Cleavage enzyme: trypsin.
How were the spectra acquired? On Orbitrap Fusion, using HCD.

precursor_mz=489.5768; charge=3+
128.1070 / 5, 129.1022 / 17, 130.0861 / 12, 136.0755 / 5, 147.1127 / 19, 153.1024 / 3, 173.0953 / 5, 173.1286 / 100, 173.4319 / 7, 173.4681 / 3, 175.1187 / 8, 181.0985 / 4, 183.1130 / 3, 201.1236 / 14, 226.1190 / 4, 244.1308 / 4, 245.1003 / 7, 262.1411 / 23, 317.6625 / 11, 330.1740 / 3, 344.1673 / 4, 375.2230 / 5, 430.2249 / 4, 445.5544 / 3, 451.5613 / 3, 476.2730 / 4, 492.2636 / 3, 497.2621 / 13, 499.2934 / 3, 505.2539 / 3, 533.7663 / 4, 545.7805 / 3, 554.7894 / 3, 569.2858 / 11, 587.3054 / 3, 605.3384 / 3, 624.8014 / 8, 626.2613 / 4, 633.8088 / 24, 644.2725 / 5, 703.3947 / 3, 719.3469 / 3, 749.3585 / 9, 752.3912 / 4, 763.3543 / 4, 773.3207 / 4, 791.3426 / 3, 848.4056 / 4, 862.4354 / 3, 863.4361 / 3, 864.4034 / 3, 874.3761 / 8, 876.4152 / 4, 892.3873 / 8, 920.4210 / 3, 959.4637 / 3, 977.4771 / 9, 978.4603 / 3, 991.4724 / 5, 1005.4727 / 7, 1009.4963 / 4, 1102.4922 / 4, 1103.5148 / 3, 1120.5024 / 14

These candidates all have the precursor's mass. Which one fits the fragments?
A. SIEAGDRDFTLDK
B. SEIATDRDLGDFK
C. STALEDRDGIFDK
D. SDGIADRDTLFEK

Answer: A
Counting the matched b and y ions gives 10 for A, 3 for B, 2 for C and 2 for D.

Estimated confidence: 99%
Peaks accounted for:
129.1022  y1-H2O
130.0861  y1-NH3
147.1127  y1
173.1286  a2
183.1130  b2-H2O
201.1236  b2
244.1308  y2-H2O
262.1411  y2
375.2230  y3
476.2730  y4
505.2539  y8(2+)
533.7663  y9(2+)
569.2858  y10(2+)
605.3384  y5-H2O
624.8014  y11-H2O(2+)
633.8088  y11(2+)
991.4724  y8-H2O
1009.4963  y8